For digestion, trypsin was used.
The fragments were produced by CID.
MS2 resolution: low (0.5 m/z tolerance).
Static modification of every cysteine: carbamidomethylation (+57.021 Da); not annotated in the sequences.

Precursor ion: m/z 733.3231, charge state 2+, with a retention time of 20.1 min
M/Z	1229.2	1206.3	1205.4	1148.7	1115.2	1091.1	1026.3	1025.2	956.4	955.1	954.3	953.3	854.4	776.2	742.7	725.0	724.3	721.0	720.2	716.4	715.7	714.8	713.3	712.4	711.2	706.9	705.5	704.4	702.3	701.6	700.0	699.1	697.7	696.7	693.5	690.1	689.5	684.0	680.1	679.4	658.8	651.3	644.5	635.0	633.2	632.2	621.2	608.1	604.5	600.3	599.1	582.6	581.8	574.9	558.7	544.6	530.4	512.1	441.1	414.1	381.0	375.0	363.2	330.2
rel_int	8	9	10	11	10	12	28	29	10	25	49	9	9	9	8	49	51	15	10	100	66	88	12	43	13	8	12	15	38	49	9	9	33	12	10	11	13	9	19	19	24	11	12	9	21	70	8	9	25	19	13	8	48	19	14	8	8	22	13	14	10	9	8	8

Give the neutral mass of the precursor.
Neutral mass = 2 × (m/z − 1.00728) = 1464.632 Da.

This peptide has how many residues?
The peptide has 13 residues.

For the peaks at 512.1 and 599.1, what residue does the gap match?
Gap: 87.0 | Match: serine (S) | Residue mass: 87.0

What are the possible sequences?
AMTHASFSEENNK (confidence 0.99)

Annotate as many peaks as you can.
632.2 is y11^2+, 724.3 is precursor-18^2+, 725.0 is precursor-17^2+, 954.3 is y8, 581.8 is y10^2+, 697.7 is y12^2+, 1025.2 is y9, 512.1 is b5, 441.1 is b4, 599.1 is b6, 1205.4 is b11, 720.2 is y6, 375.0 is y3, 1206.3 is b11 isotope

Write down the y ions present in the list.
y3, y6, y8, y9, y10, y11 and y12.